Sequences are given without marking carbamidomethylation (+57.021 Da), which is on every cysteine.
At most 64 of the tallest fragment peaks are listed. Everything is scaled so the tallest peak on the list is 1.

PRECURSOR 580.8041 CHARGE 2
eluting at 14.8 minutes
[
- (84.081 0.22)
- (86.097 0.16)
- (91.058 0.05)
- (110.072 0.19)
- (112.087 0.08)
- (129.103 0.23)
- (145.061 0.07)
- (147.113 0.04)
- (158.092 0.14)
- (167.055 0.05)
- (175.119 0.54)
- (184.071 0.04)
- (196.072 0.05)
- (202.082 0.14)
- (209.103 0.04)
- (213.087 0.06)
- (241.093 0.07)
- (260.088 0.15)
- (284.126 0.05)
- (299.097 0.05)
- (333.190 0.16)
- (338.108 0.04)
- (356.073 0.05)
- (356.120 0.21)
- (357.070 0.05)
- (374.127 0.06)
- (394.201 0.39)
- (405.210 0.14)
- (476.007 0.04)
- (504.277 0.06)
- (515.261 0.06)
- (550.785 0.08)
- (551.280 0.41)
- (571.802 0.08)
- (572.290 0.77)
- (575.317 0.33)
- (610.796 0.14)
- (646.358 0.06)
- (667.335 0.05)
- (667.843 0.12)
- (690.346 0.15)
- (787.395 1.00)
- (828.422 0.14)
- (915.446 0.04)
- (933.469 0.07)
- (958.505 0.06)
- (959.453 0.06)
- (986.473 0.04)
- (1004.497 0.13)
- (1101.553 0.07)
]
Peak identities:
175.119 → y1 +R
333.190 → y3 +SA
575.317 → y5 +LE
646.358 → y6 +A
933.469 → y9 +SAE
1004.497 → y10 +A
515.261 → b5
828.422 → b8 +ALE
915.446 → b9 +S
986.473 → b10 +A
158.092 → y1-17
571.802 → p-18^2
572.290 → p-17^2
86.097 → L/I immonium
112.087 → R-17 immonium
Sequences that fit: {"RASAEALESAR": 0.99}
PTMs: none
Chemical formula: C46H81N17O18
Mass error: -0.8 ppm
Cleavages seen: 7 of 10
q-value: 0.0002
Protein: Ribosome-binding factor A (rbfA, Q0RDS6)
Position in protein: 62-72
Species: Frankia alni
Observed mass: 1159.594 Da
Order not fixed by the main ion series: S3-E5, L7-E8

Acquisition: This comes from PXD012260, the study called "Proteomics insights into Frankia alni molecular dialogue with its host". The material is from Frankia alni ACN14a. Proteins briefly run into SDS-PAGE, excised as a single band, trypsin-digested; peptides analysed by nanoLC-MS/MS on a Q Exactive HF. Sample details: strain: ACN14a. The digesting enzyme was trypsin.